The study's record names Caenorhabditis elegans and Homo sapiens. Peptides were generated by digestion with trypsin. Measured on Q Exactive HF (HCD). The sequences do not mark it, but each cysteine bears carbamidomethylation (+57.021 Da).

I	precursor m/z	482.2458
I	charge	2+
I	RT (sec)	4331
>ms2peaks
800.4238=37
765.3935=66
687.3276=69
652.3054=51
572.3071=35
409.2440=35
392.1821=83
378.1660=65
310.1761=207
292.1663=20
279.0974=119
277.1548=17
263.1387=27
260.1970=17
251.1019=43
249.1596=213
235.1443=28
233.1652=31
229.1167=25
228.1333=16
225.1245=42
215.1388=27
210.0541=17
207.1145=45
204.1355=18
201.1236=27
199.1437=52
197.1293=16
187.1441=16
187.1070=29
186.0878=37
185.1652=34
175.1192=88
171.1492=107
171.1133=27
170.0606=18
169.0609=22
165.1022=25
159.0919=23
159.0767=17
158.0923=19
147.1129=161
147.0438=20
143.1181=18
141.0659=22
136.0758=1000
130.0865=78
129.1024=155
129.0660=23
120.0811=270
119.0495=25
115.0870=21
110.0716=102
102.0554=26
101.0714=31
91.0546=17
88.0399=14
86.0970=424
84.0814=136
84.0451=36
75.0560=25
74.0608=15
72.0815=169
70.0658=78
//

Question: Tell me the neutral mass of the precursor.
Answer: Multiplying (m/z − 1.00728) by 2 gives a neutral mass of 962.477 Da.

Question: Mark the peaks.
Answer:
- 147.1129: y1
- 310.1761: y2
- 409.2440: y3
- 572.3071: y4
- 800.4238: y6
- 277.1548: b2
- 392.1821: b3
- 129.1024: y1-H2O
- 130.0865: y1-NH3
- 292.1663: y2-H2O
- 249.1596: a2
- 201.1236: LD-CO internal
- 229.1167: LD internal
- 235.1443: YV-CO internal
- 251.1019: DY-CO internal
- 263.1387: YV internal
- 279.0974: DY internal
- 378.1660: DYV internal
- 72.0815: immonium V
- 84.0814: immonium K-NH3
- 86.0970: immonium L/I
- 88.0399: immonium D
- 136.0758: immonium Y

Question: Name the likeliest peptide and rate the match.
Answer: YLDYVYK (99%)

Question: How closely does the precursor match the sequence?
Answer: Since the calculated m/z is 482.2447, the error works out to +2.2 ppm.